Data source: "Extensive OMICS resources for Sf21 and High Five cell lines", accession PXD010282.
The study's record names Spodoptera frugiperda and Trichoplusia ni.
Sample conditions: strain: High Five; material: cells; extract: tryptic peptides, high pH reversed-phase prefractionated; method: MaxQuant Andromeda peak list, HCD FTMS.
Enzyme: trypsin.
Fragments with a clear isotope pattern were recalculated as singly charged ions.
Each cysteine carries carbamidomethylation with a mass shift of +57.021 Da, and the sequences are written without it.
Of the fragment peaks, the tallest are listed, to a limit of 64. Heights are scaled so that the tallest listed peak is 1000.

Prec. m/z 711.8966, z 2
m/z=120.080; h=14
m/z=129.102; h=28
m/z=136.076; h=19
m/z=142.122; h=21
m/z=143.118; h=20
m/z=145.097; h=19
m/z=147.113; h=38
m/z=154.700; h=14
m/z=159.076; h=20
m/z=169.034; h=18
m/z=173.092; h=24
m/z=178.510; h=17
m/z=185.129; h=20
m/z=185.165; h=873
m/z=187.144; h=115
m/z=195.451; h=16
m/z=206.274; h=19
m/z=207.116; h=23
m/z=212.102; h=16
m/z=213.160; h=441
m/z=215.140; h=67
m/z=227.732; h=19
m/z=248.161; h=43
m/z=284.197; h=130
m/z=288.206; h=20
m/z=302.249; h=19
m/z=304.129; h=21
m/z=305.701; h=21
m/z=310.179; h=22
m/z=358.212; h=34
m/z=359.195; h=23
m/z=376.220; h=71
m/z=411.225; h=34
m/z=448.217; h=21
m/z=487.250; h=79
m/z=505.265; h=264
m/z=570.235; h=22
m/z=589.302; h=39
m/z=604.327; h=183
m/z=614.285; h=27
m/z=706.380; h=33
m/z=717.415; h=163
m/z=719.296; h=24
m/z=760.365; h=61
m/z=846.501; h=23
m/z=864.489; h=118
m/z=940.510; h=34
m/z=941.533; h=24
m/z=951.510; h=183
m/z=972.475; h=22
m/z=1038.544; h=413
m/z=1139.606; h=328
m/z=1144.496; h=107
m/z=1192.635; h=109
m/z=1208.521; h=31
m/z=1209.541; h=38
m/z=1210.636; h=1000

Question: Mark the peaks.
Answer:
147.113 y(1)
248.161 y(2)
376.220 y(3)
505.265 y(4)
604.327 y(5)
717.415 y(6)
864.489 y(7)
951.510 y(8)
1038.544 y(9)
1139.606 y(10)
1210.636 y(11)
213.160 b(2)
284.197 b(3)
706.380 b(7)
129.102 y(1)-18
358.212 y(3)-18
359.195 y(3)-17
487.250 y(4)-18
1192.635 y(11)-18
185.165 a(2)
145.097 int. AT-28
173.092 int. AT
185.129 int. IA
120.080 imm(F)

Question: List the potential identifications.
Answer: VIATSSFLVEQTK [very strong, 99%]

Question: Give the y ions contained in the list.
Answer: y1, y2, y3, y4, y5, y6, y7, y8, y9, y10 and y11.